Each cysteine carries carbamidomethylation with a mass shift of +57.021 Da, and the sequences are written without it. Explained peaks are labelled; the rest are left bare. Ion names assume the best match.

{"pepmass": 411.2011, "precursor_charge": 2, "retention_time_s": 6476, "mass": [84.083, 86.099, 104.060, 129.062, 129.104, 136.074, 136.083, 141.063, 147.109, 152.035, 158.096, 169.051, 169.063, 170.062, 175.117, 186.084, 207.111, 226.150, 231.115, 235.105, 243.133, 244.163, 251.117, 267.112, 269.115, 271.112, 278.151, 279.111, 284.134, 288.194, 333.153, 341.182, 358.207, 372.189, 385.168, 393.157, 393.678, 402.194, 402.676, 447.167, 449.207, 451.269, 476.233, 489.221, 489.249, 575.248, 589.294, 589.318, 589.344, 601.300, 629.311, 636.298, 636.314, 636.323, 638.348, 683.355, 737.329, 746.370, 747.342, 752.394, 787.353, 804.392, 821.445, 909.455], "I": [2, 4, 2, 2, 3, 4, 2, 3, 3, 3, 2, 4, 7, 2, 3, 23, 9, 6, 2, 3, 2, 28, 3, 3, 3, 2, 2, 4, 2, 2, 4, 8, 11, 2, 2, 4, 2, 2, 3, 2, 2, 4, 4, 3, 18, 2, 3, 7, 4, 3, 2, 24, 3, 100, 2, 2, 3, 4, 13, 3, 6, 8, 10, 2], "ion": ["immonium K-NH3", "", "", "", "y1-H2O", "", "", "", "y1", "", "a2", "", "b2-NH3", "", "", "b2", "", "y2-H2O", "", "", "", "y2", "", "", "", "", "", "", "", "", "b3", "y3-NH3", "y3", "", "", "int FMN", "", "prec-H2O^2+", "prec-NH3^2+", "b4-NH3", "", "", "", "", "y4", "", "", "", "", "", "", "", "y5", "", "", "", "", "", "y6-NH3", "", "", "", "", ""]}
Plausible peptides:
1. GQFMNPK: 99%
PTMs: none
Monoisotopic mass: 820.3902 Da
Precursor mass error: -3.1 ppm
Matched intensity: 35%
Bond coverage: 5 of 6
Stretches of unproven order: G1-Q2

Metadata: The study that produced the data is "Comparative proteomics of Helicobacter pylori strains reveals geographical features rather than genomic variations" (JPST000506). Sample conditions: organism: Helicobacter pylori. The protein sample was treated with trypsin for digestion.